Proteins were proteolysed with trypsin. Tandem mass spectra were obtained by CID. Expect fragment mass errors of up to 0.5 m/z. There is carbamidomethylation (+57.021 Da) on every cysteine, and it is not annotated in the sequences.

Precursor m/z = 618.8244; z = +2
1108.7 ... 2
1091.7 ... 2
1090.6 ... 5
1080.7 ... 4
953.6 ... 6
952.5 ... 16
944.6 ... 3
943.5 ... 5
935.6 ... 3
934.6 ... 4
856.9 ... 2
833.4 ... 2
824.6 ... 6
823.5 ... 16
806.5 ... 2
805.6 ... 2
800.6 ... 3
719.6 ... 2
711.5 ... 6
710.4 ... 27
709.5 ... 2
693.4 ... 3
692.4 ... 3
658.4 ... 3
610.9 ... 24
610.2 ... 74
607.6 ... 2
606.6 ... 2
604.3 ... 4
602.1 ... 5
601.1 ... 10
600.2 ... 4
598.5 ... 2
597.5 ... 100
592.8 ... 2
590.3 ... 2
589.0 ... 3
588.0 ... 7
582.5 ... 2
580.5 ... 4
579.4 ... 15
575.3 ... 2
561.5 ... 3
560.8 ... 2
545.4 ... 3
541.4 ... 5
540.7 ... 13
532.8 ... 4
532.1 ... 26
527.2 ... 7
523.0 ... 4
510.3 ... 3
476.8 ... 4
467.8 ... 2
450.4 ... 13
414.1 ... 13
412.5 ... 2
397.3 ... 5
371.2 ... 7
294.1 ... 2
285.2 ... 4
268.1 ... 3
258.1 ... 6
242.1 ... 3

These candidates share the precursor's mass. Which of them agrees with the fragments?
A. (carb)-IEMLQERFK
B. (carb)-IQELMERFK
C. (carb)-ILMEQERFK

(carb)-IQELMERFK, listed as B.

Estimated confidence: fairly high, 85%
Assignments: 610.2 = precursor-H2O++; 710.4 = y(5)+; 532.1 = y(8)-H2O++; 823.5 = y(6)+; 952.5 = y(7)+; 579.4 = y(4)+; 414.1 = b(3)+; 540.7 = y(8)++; 450.4 = y(3)+; 953.6 = y(7)+ iso1; 824.6 = y(6)+ iso1; 711.5 = y(5)+ iso1; 943.5 = b(7)+; 1090.6 = b(8)+; 397.3 = b(3)-NH3+; 476.8 = y(7)++; 580.5 = y(4)+ iso1; 1080.7 = y(8)+; 285.2 = b(2)+; 510.3 = b(4)-NH3+; 692.4 = y(5)-H2O+; 944.6 = b(7)+ iso1; 658.4 = b(5)+; 805.6 = y(6)-H2O+; 294.1 = y(2)+; 1091.7 = b(8)+ iso1